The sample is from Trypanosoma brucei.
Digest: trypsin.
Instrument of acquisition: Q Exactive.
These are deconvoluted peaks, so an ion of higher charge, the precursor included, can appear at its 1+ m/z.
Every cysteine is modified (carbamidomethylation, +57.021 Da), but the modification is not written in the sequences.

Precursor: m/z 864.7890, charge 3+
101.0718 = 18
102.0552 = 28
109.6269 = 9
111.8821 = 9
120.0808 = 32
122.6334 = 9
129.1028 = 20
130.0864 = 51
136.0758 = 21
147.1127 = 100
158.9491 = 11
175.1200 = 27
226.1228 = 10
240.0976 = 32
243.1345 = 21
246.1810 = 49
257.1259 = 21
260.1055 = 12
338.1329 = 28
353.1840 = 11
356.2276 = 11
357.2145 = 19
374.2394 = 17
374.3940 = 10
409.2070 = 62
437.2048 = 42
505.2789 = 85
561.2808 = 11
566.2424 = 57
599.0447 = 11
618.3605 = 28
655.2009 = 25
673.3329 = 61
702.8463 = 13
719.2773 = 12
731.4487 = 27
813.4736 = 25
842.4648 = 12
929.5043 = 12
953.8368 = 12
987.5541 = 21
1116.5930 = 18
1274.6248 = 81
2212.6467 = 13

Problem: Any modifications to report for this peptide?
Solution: Yes - cyclisation to pyroglutamate on the N-terminus.

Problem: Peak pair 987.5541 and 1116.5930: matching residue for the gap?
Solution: The interval measures 129.0389 and matches glutamate (E), residue mass 129.0426.

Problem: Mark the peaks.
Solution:
101.0718: Q immonium
102.0552: E immonium
129.1028: y1-H2O+
130.0864: y1-NH3+
147.1127: y1+
243.1345: int(IE)
246.1810: y2+
257.1259: int(QQ)
260.1055: int(MQ)
338.1329: b3+
356.2276: y3-H2O+
357.2145: y3-NH3+
374.2394: y3+
409.2070: a4+
437.2048: b4+
505.2789: y4+
566.2424: b5+
618.3605: y5+
673.3329: b13-H2O++
731.4487: y6+
842.4648: y7-NH3+
987.5541: y8+
1116.5930: y9+
1274.6248: b12-H2O+

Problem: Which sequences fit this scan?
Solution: (pyro)-QPEVESKPIEATALEQQLLMQVK
Estimated confidence: very strong

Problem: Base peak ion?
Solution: That's y1+ at m/z 147.1127, in other words the last residue (K), charge 1+.

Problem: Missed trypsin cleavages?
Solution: Missed sites: 0.

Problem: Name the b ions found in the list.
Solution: b3, b4 and b5.

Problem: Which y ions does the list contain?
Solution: y1, y2, y3, y4, y5, y6, y8 and y9.